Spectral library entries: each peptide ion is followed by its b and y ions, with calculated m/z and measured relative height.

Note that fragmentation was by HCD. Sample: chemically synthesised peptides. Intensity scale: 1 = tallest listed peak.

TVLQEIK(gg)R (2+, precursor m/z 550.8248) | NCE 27
900.5261:1.000 y(6)
450.7667:0.830 y(6)++
201.1234:0.680 b(2)
787.4421:0.670 y(5)
659.3835:0.530 y(4)
530.3409:0.200 y(3)
314.2074:0.140 b(3)
417.2568:0.120 y(2)
175.1190:0.110 y(1)
394.2247:0.070 y(5)++
442.2660:0.070 b(4)
571.3086:0.060 b(5)
500.3009:0.050 y(7)++
926.5306:0.030 b(7)
684.3926:0.010 b(6)
999.5945:0.010 y(7)

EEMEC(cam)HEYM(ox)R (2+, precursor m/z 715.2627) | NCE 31
259.0925:1.000 b(2)
586.2201:0.930 y(8)++
751.3192:0.580 y(5)
175.1190:0.490 y(1)
614.2603:0.490 y(4)
456.1786:0.460 y(6)++
911.3499:0.420 y(6)
485.2177:0.380 y(3)
945.3077:0.330 b(7)
1040.3925:0.300 y(7)
520.6998:0.190 y(7)++
1171.4329:0.150 y(8)
322.1544:0.120 y(2)
390.1329:0.120 b(3)
650.7414:0.120 y(9)++

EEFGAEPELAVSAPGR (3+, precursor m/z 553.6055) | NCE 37
657.3679:1.000 y(7)
586.3307:0.860 y(6)
487.2623:0.400 y(5)
770.4519:0.400 y(8)
329.1932:0.370 y(3)
175.1190:0.270 y(1)
996.5472:0.270 y(10)
259.0925:0.210 b(2)
498.7773:0.190 y(10)++
663.2620:0.130 b(6)
899.4945:0.110 y(9)
400.2303:0.050 y(4)
534.2195:0.050 b(5)

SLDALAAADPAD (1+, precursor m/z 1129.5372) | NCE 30
302.1347:1.000 y(3)
387.1874:0.900 b(4)
316.1503:0.520 b(3)
571.3086:0.510 b(6)
500.2715:0.500 b(5)
642.3457:0.430 b(7)
417.1616:0.230 y(4)
713.3828:0.150 b(8)
201.1234:0.130 b(2)
630.2729:0.100 y(7)
559.2358:0.070 y(6)
828.4098:0.070 b(9)
488.1987:0.030 y(5)
205.0819:0.020 y(2)

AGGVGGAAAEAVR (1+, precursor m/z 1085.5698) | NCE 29
175.1190:1.000 y(1)
345.2245:0.920 y(3)
812.3897:0.280 b(11)
741.3526:0.260 b(10)
911.4581:0.230 b(12)
541.2729:0.210 b(8)
612.3100:0.180 b(9)
470.2358:0.150 b(7)
957.5112:0.130 y(11)
545.3042:0.090 y(5)
274.1874:0.080 y(2)
616.3413:0.080 y(6)
399.1987:0.070 b(6)
474.2671:0.070 y(4)
801.4213:0.070 y(9)
687.3784:0.060 y(7)
744.3999:0.060 y(8)
285.1557:0.030 b(4)
342.1772:0.030 b(5)
1014.5327:0.030 y(12)
900.4897:0.020 y(10)

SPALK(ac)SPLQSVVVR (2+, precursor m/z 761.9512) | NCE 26
984.5837:1.000 y(9)
897.5516:0.750 y(8)
1154.6892:0.490 y(10)
539.3188:0.360 b(5)
256.1292:0.260 b(3)
626.3508:0.200 b(6)
369.2133:0.190 b(4)
1267.7732:0.120 y(11)
718.4352:0.110 y(13)++
1338.8103:0.090 y(12)
559.3562:0.080 y(5)
634.3903:0.080 y(11)++
185.0921:0.070 b(2)
175.1190:0.050 y(1)
274.1874:0.050 y(2)
373.2558:0.050 y(3)
687.4148:0.050 y(6)
577.8482:0.040 y(10)++
669.9088:0.040 y(12)++
964.5462:0.030 b(9)
800.4988:0.020 y(7)
1249.7151:0.020 b(12)
836.4876:0.010 b(8)
1150.6466:0.010 b(11)

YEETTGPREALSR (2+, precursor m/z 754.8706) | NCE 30
608.8177:1.000 y(11)++
544.2964:0.500 y(10)++
175.1190:0.250 y(1)
293.1132:0.250 b(2)

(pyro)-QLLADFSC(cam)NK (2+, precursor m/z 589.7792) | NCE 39
338.2074:1.000 b(3)
508.2184:0.980 y(4)
655.2868:0.860 y(5)
770.3138:0.860 y(6)
261.1557:0.720 y(2)
421.1864:0.660 y(3)
841.3509:0.650 y(7)
147.1128:0.410 y(1)
225.1234:0.190 b(2)
409.2445:0.130 b(4)
524.2715:0.060 b(5)

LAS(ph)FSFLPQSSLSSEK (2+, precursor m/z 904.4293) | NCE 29
962.4789:1.000 y(9)
1075.5630:0.200 y(10)
1222.6313:0.120 y(11)
1309.6635:0.120 y(12)
737.3676:0.070 y(7)
450.2195:0.050 y(4)
650.3356:0.040 y(6)
352.1268:0.030 b(3)
865.4261:0.030 y(8)
185.1284:0.020 b(2)
363.1874:0.020 y(3)
563.3035:0.020 y(5)
1456.7318:0.020 y(13)
147.1128:0.010 y(1)
276.1554:0.010 y(2)
481.7431:0.010 y(9)++
586.2272:0.010 b(5)